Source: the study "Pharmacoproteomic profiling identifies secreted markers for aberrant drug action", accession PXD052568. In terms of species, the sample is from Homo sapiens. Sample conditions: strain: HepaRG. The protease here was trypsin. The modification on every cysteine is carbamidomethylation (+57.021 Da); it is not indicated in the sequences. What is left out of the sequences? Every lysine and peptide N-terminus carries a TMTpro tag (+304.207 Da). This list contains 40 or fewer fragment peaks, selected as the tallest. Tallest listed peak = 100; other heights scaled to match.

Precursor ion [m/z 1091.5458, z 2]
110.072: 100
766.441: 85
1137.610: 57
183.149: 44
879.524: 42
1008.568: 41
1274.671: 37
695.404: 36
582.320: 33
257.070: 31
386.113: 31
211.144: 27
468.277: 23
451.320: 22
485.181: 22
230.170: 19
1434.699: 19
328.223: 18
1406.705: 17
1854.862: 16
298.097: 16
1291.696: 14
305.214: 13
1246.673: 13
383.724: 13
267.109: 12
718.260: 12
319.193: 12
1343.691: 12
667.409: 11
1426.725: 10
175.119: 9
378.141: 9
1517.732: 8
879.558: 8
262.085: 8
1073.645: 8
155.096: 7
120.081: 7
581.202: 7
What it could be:
- YNLAIEEHCTFGDPIV: 99%
Explained intensity: 74%; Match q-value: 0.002; Order taken from the database: T10-D13, P14-V16
Fragment ions: 110.072 = immonium H; 120.081 = immonium F; 183.149 = PI-CO internal; 211.144 = PI internal; 262.085 = CT internal; 267.109 = EH internal; 298.097 = HC internal; 305.214 = intact tag; 328.223 = y3; 468.277 = b1; 582.320 = b2; 667.409 = a3; 695.404 = b3; 766.441 = b4; 879.524 = b5; 1008.568 = b6; 1137.610 = b7; 1246.673 = a8; 1274.671 = b8; 1406.705 = a9; 1434.699 = b9; 1517.732 = b10-H2O; 1854.862 = b13